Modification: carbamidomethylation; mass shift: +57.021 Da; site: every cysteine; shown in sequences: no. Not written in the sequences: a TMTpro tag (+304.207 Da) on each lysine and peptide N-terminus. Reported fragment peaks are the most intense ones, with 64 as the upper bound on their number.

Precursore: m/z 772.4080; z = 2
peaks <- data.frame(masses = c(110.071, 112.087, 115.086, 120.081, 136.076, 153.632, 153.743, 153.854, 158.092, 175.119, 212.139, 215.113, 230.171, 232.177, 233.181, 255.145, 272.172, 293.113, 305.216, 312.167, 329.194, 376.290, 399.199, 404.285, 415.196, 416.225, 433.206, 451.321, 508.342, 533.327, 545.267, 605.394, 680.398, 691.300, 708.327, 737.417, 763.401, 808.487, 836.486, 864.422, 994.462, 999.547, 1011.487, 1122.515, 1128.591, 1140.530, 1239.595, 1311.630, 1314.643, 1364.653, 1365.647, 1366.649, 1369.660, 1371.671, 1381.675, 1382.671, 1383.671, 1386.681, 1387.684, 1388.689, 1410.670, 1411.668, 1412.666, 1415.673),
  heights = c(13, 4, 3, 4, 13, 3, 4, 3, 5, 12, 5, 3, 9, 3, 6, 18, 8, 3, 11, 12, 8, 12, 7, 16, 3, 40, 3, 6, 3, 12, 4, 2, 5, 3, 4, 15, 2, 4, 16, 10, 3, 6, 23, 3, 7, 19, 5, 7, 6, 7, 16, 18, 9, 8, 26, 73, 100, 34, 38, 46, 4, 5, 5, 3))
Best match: VEFGVYESGPR
Conf.: 0.99
Also possible: n/a
Mods: only the fixed ones
Chemical formula: C64[13C]7H107N15[15N]2O21
Theoretical neutral mass: 1542.8003 Da
Intensity explained: 39%
From protein: Phosphoinositide 3-kinase adapter protein 1 (PIK3AP1, Q6ZUJ8)
Residues: 689-699
Measured neutral mass: 1542.801 Da
Order taken from the database: none
Labelled peaks: immonium R-NH3 = 112.087 | immonium F = 120.081 | immonium Y = 136.076 | y1-NH3 = 158.092 | y1 = 175.119 | y2-NH3 = 255.145 | y2 = 272.172 | cleaved tag = 305.216 | y3-NH3 = 312.167 | y3 = 329.194 | a1 = 376.290 | y4-NH3 = 399.199 | b1 = 404.285 | y4 = 416.225 | int(EFGV) = 433.206 | b2 = 533.327 | y5 = 545.267 | b3 = 680.398 | y6-NH3 = 691.300 | y6 = 708.327 | b4 = 737.417 | precursor-H2O 2+ = 763.401 | a5 = 808.487 | b5 = 836.486 | y8 = 864.422 | y9-NH3 = 994.462 | b6 = 999.547 | y9 = 1011.487 | y10-H2O = 1122.515 | b7 = 1128.591 | y10 = 1140.530

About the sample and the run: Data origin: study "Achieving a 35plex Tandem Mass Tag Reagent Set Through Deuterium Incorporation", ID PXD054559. This one is from Homo sapiens. The sample: material: cells. Digested with trypsin. Fragmentation type: HCD.